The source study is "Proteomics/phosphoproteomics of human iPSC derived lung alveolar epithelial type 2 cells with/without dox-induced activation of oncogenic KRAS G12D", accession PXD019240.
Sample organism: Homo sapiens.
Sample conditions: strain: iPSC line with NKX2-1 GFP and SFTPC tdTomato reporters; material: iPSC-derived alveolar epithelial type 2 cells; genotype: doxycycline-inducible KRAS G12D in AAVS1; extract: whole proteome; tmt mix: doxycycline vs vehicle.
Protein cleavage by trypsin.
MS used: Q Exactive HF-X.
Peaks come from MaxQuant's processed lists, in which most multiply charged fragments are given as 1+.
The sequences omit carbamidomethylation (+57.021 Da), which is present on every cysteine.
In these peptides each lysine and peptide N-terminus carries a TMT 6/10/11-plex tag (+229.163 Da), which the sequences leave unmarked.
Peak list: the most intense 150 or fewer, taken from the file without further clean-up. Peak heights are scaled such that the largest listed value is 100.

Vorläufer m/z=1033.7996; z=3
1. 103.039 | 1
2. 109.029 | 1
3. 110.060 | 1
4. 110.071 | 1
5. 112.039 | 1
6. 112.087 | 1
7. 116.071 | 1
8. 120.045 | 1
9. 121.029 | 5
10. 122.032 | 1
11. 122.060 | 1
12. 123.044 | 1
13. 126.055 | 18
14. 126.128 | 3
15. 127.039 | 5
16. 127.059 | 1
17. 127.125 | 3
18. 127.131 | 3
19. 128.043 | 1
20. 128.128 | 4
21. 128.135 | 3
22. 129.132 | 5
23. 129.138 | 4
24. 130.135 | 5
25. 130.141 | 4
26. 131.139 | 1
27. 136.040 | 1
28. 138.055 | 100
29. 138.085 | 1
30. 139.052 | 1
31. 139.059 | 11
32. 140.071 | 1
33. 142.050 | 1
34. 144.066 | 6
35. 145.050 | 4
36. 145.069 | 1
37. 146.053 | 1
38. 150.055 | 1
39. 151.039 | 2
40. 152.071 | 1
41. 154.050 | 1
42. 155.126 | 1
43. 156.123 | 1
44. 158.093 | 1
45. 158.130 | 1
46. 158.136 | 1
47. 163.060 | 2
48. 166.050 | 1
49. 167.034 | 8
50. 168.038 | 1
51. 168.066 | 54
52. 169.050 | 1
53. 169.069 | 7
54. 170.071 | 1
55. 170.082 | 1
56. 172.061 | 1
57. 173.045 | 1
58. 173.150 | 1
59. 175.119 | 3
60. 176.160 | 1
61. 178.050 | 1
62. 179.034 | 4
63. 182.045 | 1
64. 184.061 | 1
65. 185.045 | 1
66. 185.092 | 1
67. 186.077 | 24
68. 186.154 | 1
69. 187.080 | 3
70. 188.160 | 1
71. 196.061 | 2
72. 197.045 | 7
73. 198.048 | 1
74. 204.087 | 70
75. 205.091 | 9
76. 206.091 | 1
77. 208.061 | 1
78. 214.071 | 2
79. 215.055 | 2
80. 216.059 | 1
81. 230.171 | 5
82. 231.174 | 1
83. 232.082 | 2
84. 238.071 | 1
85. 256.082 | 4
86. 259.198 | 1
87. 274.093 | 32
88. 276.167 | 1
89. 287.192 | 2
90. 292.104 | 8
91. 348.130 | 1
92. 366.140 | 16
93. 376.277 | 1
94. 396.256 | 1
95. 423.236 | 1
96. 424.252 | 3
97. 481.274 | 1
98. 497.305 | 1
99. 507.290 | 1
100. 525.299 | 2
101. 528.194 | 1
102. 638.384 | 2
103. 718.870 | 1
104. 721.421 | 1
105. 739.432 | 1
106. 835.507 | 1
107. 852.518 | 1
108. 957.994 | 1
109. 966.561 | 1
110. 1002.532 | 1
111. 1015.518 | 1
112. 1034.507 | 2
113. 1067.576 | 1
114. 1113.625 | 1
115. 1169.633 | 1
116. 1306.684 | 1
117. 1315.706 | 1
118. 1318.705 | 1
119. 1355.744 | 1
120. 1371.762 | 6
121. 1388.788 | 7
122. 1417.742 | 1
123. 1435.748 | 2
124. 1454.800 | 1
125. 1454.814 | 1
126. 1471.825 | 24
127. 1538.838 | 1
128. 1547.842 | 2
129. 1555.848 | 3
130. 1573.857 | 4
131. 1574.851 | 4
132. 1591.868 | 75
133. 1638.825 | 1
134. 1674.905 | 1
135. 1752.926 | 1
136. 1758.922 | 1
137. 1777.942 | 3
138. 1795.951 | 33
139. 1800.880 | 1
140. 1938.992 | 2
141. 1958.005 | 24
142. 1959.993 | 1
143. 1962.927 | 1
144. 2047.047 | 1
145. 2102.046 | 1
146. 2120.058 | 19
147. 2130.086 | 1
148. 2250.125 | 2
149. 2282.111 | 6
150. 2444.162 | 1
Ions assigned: 175.12: y1, 287.19: b1, 424.25: b2, 525.30: b3, 638.38: b4, 739.43: b5, 852.52: b6, 396.26: a2, 138.06: HexNAc fragment, 144.07: HexNAc fragment, 168.07: HexNAc-2H2O, 186.08: HexNAc-H2O, 204.09: HexNAc, 274.09: NeuAc-H2O, 292.10: NeuAc, 366.14: HexHexNAc, 1388.79: Y0, 1591.87: Y1, 112.09: R-NH3 immonium, 230.17: intact tag, 126.13: reporter, 127.13: reporter, 127.13: reporter, 128.13: reporter, 128.14: reporter, 129.13: reporter, 129.14: reporter, 130.14: reporter, 130.14: reporter, 131.14: reporter, 139.06: HexNAc fragment isotope, 145.07: HexNAc fragment isotope, 169.07: HexNAc-2H2O isotope, 170.07: HexNAc-2H2O 2nd isotope, 187.08: HexNAc-H2O isotope, 205.09: HexNAc isotope, 206.09: HexNAc 2nd isotope, 231.17: intact tag isotope
Candidates:
#1 GHTLTLN[Glycan:HexNAc3Hex5NeuAc1]FTR, probability 0.90
PTMs: an N-glycan of composition HexNAc3Hex5NeuAc1 on N7 | Molecular formula: C124[13C]4H208N21[15N]O65 | Share of listed intensity explained: 66% | Bonds covered: 7 of 9 | Protein: Lysosome-associated membrane glycoprotein 1 (LAMP1, P11279) | Location: 97-106